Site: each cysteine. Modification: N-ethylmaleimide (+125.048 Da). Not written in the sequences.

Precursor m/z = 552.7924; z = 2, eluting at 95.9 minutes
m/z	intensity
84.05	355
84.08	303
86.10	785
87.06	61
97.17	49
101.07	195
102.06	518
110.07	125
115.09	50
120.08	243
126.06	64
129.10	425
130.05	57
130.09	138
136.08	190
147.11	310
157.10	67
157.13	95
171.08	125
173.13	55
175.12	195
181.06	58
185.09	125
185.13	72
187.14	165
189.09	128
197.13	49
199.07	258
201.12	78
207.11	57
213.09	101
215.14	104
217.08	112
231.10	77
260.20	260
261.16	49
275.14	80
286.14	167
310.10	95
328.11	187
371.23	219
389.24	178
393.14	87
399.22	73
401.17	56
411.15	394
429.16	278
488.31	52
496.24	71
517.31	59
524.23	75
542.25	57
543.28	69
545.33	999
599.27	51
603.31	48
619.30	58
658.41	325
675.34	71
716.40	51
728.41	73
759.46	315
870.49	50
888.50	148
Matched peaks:
147.11,y1
260.20,y2
389.24,y3
488.31,y4
545.33,y5
658.41,y6
759.46,y7
888.50,y8
217.08,b2
129.10,y1-18
130.09,y1-17
371.23,y3-18
870.49,y8-18
199.07,b2-18
328.11,b3-18
429.16,b4-18
542.25,b5-18
599.27,b6-18
102.06,a1
189.09,a2
157.10,int GV
187.14,int TL-28
197.13,int TL-18
213.09,int ET-18
215.14,int TL
231.10,int ET
286.14,int GVE
399.22,int LGVE
84.05,imm E-18
84.08,imm K-17
86.10,imm L/I
Peptide call: ESETLGVEIK
Chance of being right: 0.99
Modifications: none; Calculated monoisotopic mass: 1103.5710 Da; Error: -0.7 ppm; Explained intensity: 69%; Backbone bonds with an ion: 8 of 9; Stretches of unproven order: E1-S2

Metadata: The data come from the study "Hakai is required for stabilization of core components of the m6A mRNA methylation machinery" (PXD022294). Origin (species): Drosophila melanogaster. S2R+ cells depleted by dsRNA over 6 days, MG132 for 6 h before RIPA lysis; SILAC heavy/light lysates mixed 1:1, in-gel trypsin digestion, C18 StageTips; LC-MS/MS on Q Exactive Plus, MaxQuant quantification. Conditions of this sample: strain: S2R+; material: cells; genotype: control knockdown (lacZ dsRNA). The sample was digested using trypsin. Instrument: Q Exactive Plus (fragmentation by HCD).